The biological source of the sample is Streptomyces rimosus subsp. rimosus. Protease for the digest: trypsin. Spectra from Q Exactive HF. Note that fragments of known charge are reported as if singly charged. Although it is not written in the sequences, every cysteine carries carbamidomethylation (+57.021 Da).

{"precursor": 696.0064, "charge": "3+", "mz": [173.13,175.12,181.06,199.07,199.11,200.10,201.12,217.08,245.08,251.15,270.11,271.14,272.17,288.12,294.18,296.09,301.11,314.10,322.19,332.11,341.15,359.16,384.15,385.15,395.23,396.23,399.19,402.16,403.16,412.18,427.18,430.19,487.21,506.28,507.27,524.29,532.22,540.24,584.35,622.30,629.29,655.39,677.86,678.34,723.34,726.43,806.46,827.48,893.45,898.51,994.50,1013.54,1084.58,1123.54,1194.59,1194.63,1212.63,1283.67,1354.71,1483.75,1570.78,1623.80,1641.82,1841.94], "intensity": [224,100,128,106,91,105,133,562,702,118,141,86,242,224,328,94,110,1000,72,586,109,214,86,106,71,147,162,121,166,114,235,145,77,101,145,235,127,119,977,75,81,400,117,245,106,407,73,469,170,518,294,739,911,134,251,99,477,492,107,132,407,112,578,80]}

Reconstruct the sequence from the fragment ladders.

The precursor appears at m/z 696.0064 with charge 3+; its neutral mass is 2084.997 Da.

y-ion series, C-terminus onward, starting at 19.018 (water plus a proton):
y1 175.12: +156.10 = R
y2 272.17: +97.05 = P
y? 584.35: +312.18 = a gap of unknown composition
y? 655.39: +71.04 = A
y? 726.43: +71.04 = A
y? 827.48: +101.05 = T
y? 898.51: +71.03 = A
y? 1013.54: +115.03 = D
y? 1084.58: +71.04 = A
y? 1212.63: +128.05 = Q
y? 1283.67: +71.04 = A
y? 1354.71: +71.04 = A
y? 1483.75: +129.04 = E
y? 1570.78: +87.03 = S
y? 1641.82: +71.04 = A
y? 1841.94: +200.12 = a gap that fits L/I + S, or T + V (order open)
From the last y ion to the intact peptide (MH+): 244.06 = a gap that fits D + E (order open)

b fragments, read from the N-terminus, starting with one proton (1.007):
b2 245.08: +244.07 = a gap that fits D + E, or M(+15.99) + P (order open)
b3 332.11: +87.03 = S

Between the cleavages of b 332.11 and y 1641.82, by the precursor mass: 113.08 = L/I

These singly charged ions give only part of the sequence: {244.07}SLASEAAQADATAA{312.18}PR. L stands for leucine or isoleucine, which have the same mass.

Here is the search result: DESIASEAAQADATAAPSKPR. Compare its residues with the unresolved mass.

244.07: DE, 244.070 by calculation
312.18: PSK, 312.180 by calculation
Whole peptide: calculated 2084.997 Da, measured 2084.997.

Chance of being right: 99%
Peak labels: 314.10: b3-H2O+ | 584.35: y5+ | 1084.58: y11+ | 1013.54: y10+ | 245.08: b2+ | 332.11: b3+ | 1641.82: y17+ | 217.08: a2+ | 898.51: y9+ | 1283.67: y13+ | 1212.63: y12+ | 827.48: y8+ | 1570.78: y16+ | 726.43: y7+ | 655.39: y6+ | 272.17: y2+ | 427.18: b4-H2O+ | 173.13: int. SI-CO | 288.12: int. ASE | 359.16: int. ASEA | 270.11: int. ASE-H2O | 201.12: int. SI | 1483.75: y15+ | 677.86: y14++ | 1623.80: y17-H2O+ | 1354.71: y14+ | 200.10: int. AQ | 175.12: y1+ | 1194.63: y12-H2O+ | 271.14: int. AAQ | 1841.94: y19+